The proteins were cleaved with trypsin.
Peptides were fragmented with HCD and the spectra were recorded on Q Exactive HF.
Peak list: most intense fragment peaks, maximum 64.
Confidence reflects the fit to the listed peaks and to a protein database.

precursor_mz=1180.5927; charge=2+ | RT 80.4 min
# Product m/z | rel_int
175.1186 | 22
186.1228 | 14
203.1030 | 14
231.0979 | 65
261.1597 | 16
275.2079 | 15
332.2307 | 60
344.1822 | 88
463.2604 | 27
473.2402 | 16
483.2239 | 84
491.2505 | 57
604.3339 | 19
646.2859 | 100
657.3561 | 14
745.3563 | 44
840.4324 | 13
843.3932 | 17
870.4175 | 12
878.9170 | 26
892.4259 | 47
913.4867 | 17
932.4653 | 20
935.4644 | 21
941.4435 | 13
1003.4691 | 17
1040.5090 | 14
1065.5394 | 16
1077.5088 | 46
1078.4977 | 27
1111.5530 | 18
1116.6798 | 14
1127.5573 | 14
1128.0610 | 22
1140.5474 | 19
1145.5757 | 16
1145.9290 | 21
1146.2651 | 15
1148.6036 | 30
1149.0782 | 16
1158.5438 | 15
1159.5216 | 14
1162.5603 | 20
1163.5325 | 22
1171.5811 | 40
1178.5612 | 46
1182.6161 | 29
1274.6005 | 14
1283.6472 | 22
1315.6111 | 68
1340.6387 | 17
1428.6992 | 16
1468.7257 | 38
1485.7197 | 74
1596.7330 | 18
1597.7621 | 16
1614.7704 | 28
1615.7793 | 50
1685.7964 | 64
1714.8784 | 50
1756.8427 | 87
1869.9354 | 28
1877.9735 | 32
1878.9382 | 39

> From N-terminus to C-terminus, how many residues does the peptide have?
The peptide has 21 residues.

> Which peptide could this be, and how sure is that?
TELFIAAEGIHTGQFVYC[Trioxidation]GKK
Assignment confidence: 0.85

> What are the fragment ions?
mz,ion
275.2079,y2
332.2307,y3
483.2239,y4
646.2859,y5
745.3563,y6
892.4259,y7
1077.5088,y9
1178.5612,y10
1315.6111,y11
1428.6992,y12
1485.7197,y13
1614.7704,y14
1685.7964,y15
843.3932,y15^2
1756.8427,y16
878.9170,y16^2
1869.9354,y17
935.4644,y17^2
1065.5394,y19^2
231.0979,b2
344.1822,b3
491.2505,b4
604.3339,b5
932.4653,b9
1182.6161,b11
1283.6472,b12
1468.7257,b14
1714.8784,b16
1003.4691,y8-NH3
1596.7330,y14-H2O
870.4175,y16-NH3^2
473.2402,b4-H2O
657.3561,b6-H2O
203.1030,a2
1171.5811,prec-H2O^2
186.1228,GK internal
261.1597,LF internal
1615.7793,y14 iso1

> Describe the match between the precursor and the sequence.
The expected m/z is 1180.5832, making the error +8.1 ppm.

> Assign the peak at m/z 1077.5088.
m/z 1077.5088 corresponds to y9, i.e. the last 9 residues (GQFVYCGKK), charge 1+.